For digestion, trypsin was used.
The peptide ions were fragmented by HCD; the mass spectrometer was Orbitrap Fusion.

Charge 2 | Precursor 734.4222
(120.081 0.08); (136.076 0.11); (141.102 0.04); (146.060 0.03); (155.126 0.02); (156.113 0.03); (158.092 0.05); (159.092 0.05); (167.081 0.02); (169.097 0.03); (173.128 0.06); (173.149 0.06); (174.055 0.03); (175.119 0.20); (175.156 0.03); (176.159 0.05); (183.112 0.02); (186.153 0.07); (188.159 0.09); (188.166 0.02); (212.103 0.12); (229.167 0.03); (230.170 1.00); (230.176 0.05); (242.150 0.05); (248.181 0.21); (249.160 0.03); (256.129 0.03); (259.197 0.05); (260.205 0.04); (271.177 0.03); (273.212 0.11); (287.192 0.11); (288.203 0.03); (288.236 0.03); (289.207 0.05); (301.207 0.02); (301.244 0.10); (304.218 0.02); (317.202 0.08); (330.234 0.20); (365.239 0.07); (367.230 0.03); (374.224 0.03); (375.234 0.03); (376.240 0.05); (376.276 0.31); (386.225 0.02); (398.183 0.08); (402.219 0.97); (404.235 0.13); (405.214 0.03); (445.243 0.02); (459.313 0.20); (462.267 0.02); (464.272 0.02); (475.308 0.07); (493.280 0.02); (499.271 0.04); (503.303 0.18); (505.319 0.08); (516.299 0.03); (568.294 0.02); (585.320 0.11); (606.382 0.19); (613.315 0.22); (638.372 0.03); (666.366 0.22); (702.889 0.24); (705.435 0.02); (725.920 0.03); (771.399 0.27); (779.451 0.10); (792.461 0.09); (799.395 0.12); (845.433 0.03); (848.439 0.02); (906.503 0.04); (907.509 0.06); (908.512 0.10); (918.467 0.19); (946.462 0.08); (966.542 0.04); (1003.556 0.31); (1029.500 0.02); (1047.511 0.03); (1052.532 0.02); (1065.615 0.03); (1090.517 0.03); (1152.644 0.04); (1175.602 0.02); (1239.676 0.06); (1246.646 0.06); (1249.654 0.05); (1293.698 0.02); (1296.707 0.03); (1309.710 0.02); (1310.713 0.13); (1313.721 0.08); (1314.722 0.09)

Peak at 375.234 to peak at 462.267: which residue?
The gap is 87.033, which matches serine (S), residue mass 87.032.

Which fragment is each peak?
y1 +R: 175.119
y2 +L: 288.203
y3 +S: 375.234
y4 +S: 462.267
b1 +(+229.16)-S: 317.202
b2 +S: 404.235
b3 +V: 503.303
b4 +Y: 666.366
b5 +L: 779.451
b6 +Q: 907.509
y1-NH3: 158.092
y2-NH3: 271.177
y4-NH3: 445.243
b2-H2O: 386.225
a1: 289.207
a2: 376.240
a3: 475.308
a4: 638.372
immonium Y: 136.076
whole tag: 230.170

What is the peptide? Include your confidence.
(+229.16)-SSVYLQVSSLR
Confidence in the match: 0.99
Other contenders: none found